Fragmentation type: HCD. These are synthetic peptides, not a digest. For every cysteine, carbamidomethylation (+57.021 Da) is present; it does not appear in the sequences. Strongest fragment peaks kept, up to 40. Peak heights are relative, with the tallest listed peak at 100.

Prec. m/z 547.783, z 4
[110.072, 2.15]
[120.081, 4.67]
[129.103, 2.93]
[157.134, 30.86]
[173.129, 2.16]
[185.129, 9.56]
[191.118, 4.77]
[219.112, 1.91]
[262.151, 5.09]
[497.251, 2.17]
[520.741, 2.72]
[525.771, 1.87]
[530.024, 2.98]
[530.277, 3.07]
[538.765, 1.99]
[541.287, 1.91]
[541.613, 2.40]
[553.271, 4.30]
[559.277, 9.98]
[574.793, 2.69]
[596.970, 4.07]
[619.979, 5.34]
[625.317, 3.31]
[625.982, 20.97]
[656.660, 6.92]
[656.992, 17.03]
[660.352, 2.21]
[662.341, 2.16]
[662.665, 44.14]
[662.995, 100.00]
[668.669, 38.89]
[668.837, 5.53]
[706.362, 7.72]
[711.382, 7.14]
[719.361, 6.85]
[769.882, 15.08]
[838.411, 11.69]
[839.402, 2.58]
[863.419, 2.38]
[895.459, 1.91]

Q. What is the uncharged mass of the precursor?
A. M = (m/z − 1.00728) × 4 = 2187.103 Da.

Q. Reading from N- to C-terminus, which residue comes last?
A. R (arginine).

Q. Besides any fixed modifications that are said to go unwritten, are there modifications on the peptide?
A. Modifications to report: none.

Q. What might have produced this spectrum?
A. ALQSIHTTSTSQRLWSESR [near certain]

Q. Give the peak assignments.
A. 262.151 [y2] | 574.793 [y9++] | 625.317 [y10++] | 668.837 [y11++] | 719.361 [y12++] | 769.882 [y13++] | 838.411 [y14++] | 559.277 [y14+++] | 596.970 [y15+++] | 625.982 [y16+++] | 668.669 [y17+++] | 530.024 [y18++++] | 185.129 [b2] | 706.362 [b13++] | 157.134 [a2] | 110.072 [immonium H] | 530.277 [y18++++ isotope]